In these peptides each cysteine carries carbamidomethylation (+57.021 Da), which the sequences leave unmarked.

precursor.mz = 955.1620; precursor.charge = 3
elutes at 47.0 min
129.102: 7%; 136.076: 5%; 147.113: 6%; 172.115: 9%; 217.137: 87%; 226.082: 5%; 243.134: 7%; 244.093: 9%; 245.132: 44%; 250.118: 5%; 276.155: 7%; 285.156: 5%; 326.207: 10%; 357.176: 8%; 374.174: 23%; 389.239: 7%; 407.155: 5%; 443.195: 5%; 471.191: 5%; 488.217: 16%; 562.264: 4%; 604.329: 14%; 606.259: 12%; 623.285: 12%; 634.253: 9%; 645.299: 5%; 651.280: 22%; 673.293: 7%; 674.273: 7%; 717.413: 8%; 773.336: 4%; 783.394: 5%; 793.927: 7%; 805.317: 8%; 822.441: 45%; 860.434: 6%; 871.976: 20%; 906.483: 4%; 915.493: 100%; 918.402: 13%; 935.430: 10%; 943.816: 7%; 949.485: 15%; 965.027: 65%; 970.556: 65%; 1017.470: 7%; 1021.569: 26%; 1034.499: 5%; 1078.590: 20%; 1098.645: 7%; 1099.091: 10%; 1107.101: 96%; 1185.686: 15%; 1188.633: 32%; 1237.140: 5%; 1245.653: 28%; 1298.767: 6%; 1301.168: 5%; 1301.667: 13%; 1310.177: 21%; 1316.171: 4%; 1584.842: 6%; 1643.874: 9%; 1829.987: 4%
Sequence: MLENYGNLVSVGCQLSKPGVISQLEK
Confidence: 99%
Modified residues: only the fixed ones
Error: +0.8 ppm
Share of listed intensity explained: 90%
Cleavages seen: 20 of 25
Neutral mass: 2862.464 Da
Peaks accounted for: {"y1-H2O": 129.102, "Imm-Y": 136.076, "y1": 147.113, "a2": 217.137, "internal EN-H2O": 226.082, "internal LE": 243.134, "internal EN": 244.093, "b2": 245.132, "y2": 276.155, "internal GNL": 285.156, "internal LEN": 357.176, "b3": 374.174, "y3": 389.239, "internal ENY": 407.155, "b4-NH3": 471.191, "b4": 488.217, "y5": 604.329, "a5": 623.285, "b5-NH3": 634.253, "b5": 651.280, "y6": 717.413, "y14++": 793.927, "b7-NH3": 805.317, "y15++": 822.441, "y16++": 871.976, "y17-H2O++": 906.483, "y17++": 915.493, "b8-NH3": 918.402, "b8": 935.430, "precursor-NH3+++": 949.485, "y18++": 965.027, "y9": 970.556, "b9-NH3": 1017.470, "y19++": 1021.569, "b9": 1034.499, "y20++": 1078.590, "y10": 1098.645, "y21++": 1107.101, "y11": 1185.686, "y22++": 1188.633, "y23-NH3++": 1237.140, "y23++": 1245.653, "y12": 1298.767, "y24-H2O++": 1301.168, "y24-NH3++": 1301.667, "y24++": 1310.177, "y15": 1643.874, "y17": 1829.987}

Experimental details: Fragmentation mode: HCD. No biological sample was used; the peptides were synthesised.